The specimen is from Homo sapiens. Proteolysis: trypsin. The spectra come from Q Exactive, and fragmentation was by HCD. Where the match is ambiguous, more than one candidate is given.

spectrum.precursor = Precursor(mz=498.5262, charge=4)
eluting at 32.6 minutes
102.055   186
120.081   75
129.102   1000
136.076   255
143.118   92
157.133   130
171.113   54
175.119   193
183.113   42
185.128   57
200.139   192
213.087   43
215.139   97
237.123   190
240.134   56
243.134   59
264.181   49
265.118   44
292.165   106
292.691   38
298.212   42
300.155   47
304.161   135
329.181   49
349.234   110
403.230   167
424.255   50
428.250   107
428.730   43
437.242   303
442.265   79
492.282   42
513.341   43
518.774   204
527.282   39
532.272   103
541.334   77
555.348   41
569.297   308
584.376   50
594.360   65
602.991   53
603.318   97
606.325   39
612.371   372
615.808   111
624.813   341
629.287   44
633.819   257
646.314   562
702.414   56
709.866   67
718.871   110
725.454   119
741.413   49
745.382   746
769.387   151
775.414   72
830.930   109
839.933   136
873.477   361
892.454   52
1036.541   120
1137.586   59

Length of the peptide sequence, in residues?
Number of residues: 17.

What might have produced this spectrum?
- LAKELGLETYKVNEVER: secure

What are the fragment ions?
y6+ 745.382, y5+ 646.314, b6+ 612.371, y7+ 873.477, y10-H2O++ 624.813, y9++ 569.297, y7++ 437.242, y10++ 633.819, imm. Y 136.076, y8++ 518.774, y1+ 175.119, internal AK 200.139, internal TY-CO 237.123, imm. E 102.055, y3+ 403.230, y14++ 839.933, y2+ 304.161, a2+ 157.133, y8+ 1036.541, b7+ 725.454, y12++ 718.871, y14-H2O++ 830.930, internal KELG 428.250, internal YK 292.165, y4+ 532.272, internal EL-CO 215.139, internal LG-CO 143.118, b4+ 442.265, y13++ 775.414, y12-H2O++ 709.866, b6-H2O+ 594.360, internal EL 243.134, y9+ 1137.586, b2+ 185.128, internal LG 171.113, y15+++ 602.991, a6+ 584.376, b4-H2O+ 424.255, internal AKE 329.181, internal ELG 300.155, y5-NH3+ 629.287, internal TY 265.118, y7-NH3++ 428.730, internal TYKV 492.282, b5+ 555.348, b16+++ 606.325

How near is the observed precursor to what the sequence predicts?
Calculation gives m/z 498.5257, hence an error of +1.1 ppm.

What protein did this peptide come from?
Amine oxidase [flavin-containing] B (MAOB, P27338), residues 71 to 87.

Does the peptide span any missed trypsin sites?
Total missed: 2 (after K3 and K11).

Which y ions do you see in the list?
y1, y2, y3, y4, y5, y6, y7, y8, y9, y10, y12, y13, y14 and y15.